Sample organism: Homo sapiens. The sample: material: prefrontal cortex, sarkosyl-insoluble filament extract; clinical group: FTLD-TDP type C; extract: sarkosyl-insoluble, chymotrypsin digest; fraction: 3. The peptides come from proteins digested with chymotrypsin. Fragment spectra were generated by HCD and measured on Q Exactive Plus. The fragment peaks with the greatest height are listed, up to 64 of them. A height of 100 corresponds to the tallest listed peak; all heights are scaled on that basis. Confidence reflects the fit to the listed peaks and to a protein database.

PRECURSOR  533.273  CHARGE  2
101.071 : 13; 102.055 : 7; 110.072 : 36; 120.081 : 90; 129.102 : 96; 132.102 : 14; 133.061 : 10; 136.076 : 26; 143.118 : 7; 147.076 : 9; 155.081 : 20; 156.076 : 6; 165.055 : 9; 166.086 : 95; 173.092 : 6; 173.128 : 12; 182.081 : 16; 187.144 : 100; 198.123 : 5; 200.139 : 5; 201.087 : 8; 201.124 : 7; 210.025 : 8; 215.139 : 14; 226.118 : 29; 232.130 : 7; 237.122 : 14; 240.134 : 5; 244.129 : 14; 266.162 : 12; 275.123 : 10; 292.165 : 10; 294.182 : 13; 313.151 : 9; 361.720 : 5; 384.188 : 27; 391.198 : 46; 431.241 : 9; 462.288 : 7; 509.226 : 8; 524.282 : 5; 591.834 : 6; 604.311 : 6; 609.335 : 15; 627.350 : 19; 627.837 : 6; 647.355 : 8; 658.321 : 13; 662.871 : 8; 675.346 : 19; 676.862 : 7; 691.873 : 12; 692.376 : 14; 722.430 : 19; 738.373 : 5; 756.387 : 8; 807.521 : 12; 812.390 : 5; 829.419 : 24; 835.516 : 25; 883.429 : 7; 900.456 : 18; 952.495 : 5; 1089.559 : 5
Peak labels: 120.081 F immonium | 136.076 Y immonium | 166.086 y1 | 226.118 int. APG | 237.122 y2 | 292.165 b2 | 313.151 int. PTN | 384.188 int. PTNA | 391.198 y4 | 604.311 b5 | 647.355 a6 | 658.321 b6-NH3 | 675.346 b6 | 812.390 b8-NH3 | 829.419 b8 | 883.429 b9-NH3 | 900.456 b9
Top candidate: KYPTNAPGAF - 99%
PTMs: none
Formula: C50H72N12O14
Monoisotopic mass: 1064.5291 Da
Explained intensity: 40%
Bonds covered: 5 of 9
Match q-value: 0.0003
Protein match: Synaptopodin (SYNPO, Q8N3V7)
Residues: 764-773
Observed mass: 1064.531 Da